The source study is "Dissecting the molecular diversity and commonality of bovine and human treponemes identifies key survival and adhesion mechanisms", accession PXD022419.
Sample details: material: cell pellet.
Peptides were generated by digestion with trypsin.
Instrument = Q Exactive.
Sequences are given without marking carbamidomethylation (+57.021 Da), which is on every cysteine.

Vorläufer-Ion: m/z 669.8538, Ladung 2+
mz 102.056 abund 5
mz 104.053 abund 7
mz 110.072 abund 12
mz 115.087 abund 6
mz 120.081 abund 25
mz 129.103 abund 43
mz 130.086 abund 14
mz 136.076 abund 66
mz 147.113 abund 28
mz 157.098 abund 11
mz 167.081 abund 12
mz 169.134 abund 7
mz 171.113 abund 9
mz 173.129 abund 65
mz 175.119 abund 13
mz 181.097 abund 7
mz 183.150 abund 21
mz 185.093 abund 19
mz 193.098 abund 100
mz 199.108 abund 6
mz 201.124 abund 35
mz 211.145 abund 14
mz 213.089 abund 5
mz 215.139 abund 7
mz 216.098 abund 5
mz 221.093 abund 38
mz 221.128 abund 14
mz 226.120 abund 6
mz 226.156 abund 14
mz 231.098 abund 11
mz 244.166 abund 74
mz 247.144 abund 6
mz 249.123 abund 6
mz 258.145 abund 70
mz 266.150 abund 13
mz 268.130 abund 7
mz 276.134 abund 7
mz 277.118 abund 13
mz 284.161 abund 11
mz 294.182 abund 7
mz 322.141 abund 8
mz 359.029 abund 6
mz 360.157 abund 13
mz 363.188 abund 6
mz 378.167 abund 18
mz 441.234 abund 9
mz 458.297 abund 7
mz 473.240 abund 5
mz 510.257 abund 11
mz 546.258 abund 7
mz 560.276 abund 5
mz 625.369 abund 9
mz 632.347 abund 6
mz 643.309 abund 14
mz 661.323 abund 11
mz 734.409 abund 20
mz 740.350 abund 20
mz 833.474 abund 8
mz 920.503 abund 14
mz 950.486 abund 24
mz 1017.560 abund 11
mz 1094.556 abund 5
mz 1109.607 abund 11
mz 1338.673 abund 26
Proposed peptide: GYTPSVFETLPK
Est. probability: 99%
PTMs: none
Molecular formula: C63H95N13O19
Calculated monoisotopic mass: 1337.6867 Da
Precursor mass error: +4.7 ppm
Matched intensity: 50%
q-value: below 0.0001
Protein match: Flagellum-specific ATP synthase (fliI, A0A0B7GTG6)
Location: 280-291
Measured neutral mass: 1337.693 Da
Residues the ladder does not order: G1-Y2, F7-E8, T9-L10
Fragment annotation:
ion	m/z
a2	193.098
y2	244.166
immonium Y	136.076
y1-H2O	129.103
b2	221.093
y1	147.113
immonium F	120.081
y6	734.409
internal-FET	378.167
y2-H2O	226.156
y8	920.503
y1-NH3	130.086
internal-FET-H2O	360.157
internal-PSV-H2O	266.150
y9	1017.560
internal-PSVFET	661.323
internal-PSV	284.161
internal-ETLP	441.234
b3	322.141
y7	833.474
y4	458.297
immonium E	102.056
internal-PSVFE	560.276
Apparently also in the isolation window: SLGMPITEFSEK, charge 2, m/z 669.83; its peaks: b2 201.124, b3 258.145, y3 363.188, y4 510.257, y6 740.350, y8 950.486